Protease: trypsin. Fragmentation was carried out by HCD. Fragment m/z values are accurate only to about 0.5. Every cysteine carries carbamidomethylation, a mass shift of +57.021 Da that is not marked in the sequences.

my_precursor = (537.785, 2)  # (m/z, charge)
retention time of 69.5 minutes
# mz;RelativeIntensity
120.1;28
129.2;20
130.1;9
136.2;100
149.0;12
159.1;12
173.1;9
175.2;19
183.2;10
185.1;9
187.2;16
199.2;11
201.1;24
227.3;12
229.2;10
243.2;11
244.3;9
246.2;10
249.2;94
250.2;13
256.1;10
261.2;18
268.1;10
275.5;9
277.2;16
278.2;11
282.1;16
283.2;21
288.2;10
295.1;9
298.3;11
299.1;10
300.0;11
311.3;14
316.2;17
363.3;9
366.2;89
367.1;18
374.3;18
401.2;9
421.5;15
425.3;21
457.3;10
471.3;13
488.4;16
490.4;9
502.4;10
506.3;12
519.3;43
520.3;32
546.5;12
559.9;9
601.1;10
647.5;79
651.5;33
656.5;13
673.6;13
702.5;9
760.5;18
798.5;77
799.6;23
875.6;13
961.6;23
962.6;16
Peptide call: LYFYNLNK
Confidence in the match: 0.99
PTMs: none
Molecular formula: C53H75N11O13
Backbone bonds with an ion: 6 of 7
Source protein: Aconitate hydratase A (acn, Q9RTN7)
Position in protein: 24-31
Organism: Deinococcus radiodurans
Peak annotations: 120.1 imm F | 129.2 y1-H2O+ | 136.2 imm Y | 249.2 a2+ | 261.2 y2+ | 277.2 b2+ | 374.3 y3+ | 471.3 y4-NH3+ | 488.4 y4+ | 651.5 y5+ | 798.5 y6+ | 799.6 y6+ M+1 | 961.6 y7+ | 962.6 y7+ M+1